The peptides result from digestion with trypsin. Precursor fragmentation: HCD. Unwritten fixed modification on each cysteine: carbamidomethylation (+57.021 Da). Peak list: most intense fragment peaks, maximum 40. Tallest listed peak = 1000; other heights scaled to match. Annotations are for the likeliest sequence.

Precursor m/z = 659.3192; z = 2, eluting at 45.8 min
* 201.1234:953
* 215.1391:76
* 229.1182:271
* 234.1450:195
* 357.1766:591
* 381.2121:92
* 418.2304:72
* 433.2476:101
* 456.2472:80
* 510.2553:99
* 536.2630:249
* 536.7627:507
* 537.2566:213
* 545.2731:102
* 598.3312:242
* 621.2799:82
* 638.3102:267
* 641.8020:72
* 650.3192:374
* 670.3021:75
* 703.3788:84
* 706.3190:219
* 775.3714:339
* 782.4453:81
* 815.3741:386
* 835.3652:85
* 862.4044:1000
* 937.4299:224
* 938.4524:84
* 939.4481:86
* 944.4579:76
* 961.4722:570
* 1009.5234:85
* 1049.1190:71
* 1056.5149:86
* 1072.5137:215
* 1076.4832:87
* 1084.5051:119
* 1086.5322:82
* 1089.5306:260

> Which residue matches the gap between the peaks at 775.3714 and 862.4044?
Observed difference: 87.0330. Matching residue: serine (S). Residue mass: 87.0320.

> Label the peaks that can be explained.
234.1450 [y2 +SK], 381.2121 [y3 +F], 510.2553 [y4 +E], 638.3102 [y5 +Q], 775.3714 [y6 +H], 862.4044 [y7 +S], 961.4722 [y8 +V], 1089.5306 [y9 +Q], 545.2731 [y9++], 229.1182 [b2 +N[Deamidated]I], 357.1766 [b3 +Q], 456.2472 [b4 +V], 937.4299 [b8], 1084.5051 [b9 +F], 1072.5137 [y9-NH3], 536.2630 [y9-H2O++], 201.1234 [a2], 1056.5149 [a9], 650.3192 [precursor-H2O++]

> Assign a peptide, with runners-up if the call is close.
N[Deamidated]IQVSHQEFSK
P(correct): 90%

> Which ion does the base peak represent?
Assignment for m/z 862.4044: y7, i.e. the last 7 residues (SHQEFSK), charge 1+.

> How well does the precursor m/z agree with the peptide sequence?
Error -9.3 ppm vs. calculated m/z 659.3253.

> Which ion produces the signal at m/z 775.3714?
Peak m/z 775.3714 -> y6: the last 6 residues (HQEFSK), charge 1+.

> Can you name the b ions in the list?
b2, b3, b4, b8 and b9.